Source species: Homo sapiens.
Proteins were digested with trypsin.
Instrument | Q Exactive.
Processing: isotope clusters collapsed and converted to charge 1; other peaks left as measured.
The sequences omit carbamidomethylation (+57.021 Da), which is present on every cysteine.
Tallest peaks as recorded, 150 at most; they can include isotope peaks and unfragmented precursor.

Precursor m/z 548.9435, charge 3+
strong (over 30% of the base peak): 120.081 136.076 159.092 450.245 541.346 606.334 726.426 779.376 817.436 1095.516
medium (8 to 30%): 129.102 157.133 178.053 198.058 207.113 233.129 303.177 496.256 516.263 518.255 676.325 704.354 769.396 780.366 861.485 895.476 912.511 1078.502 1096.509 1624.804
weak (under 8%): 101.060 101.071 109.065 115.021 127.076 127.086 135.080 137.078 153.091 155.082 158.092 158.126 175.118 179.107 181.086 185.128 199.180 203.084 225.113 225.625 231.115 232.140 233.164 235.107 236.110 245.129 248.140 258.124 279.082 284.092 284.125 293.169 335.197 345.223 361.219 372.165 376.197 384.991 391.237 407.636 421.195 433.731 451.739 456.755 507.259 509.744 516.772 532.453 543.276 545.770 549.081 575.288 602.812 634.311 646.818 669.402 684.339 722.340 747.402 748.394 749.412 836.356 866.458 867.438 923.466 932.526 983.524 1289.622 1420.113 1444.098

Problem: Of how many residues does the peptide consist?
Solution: 15 residues.

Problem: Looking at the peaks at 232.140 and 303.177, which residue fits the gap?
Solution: The gap comes to 71.037. The residue that fits is alanine (A), residue mass 71.037.

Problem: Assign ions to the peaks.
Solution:
  175.118 y_1
  232.140 y_2
  303.177 y_3
  450.245 y_4
  225.625 y_4^2
  606.334 y_6
  769.396 y_7
  866.458 y_8
  433.731 y_8^2
  923.466 y_9
  575.288 y_11^2
  496.256 b_4
  722.340 b_6
  779.376 b_7
  158.092 y_1-NH3
  518.255 y_10-NH3^2
  676.325 y_13-H2O^2
  1078.502 b_10-H2O
  543.276 parent-NH3^3
  127.086 internal GP-CO
  155.082 internal GP
  284.125 internal GPE
  120.081 Imm-F
  136.076 Imm-Y
  137.078 Imm-Y M+1

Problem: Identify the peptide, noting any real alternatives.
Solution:
- KFYGPEGPYGVFAGR, probability 99%

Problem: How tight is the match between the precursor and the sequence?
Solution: The theoretical m/z is 548.9438, which gives an error of -0.6 ppm.

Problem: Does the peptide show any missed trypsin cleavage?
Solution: Cleavage was missed after K1, for a total of 1.